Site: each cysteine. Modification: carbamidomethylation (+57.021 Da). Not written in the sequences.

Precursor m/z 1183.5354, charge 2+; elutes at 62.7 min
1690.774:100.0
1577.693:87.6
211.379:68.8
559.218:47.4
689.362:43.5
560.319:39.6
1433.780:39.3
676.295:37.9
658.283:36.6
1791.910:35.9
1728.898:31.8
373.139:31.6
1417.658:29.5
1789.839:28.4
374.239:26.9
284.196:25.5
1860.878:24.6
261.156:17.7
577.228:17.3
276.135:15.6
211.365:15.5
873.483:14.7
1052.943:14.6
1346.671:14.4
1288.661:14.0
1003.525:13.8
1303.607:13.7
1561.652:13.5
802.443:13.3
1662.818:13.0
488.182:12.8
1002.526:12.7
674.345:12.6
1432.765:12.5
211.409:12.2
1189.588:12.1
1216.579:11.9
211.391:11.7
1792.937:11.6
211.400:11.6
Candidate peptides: {"SMGTEAVICNN(deam)ADEALEWLNK": 0.60, "SMGTEAVICN(deam)NADEALEWLNK": 0.10}
What each peak is (best match):
261.156: y2 +NK
374.239: y3 +L
560.319: y4 +W
689.362: y5 +E
802.443: y6 +L
873.483: y7 +A
1002.526: y8 +E
1303.607: y11 +N(deam)AD
1417.658: y12 +N
1577.693: y13 +C
1690.774: y14 +I
1789.839: y15 +V
1860.878: y16 +A
577.228: b6
676.295: b7 +V
488.182: b5-H2O
559.218: b6-H2O
658.283: b7-H2O
284.196: internal-AVI
1003.525: y8 isotope

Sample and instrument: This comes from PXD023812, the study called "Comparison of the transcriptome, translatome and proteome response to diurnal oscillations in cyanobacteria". The specimen is from Synechocystis sp. PCC 6803 substr. GT-I. Conditions of this sample: strain: PCC 6803 substrain GT-I; material: cells; medium: BG-11; setting: turbidostat photobioreactor, artificial day-night light regime, 7% CO2. Digest: trypsin. Data were collected with HCD fragmentation on Q Exactive HF.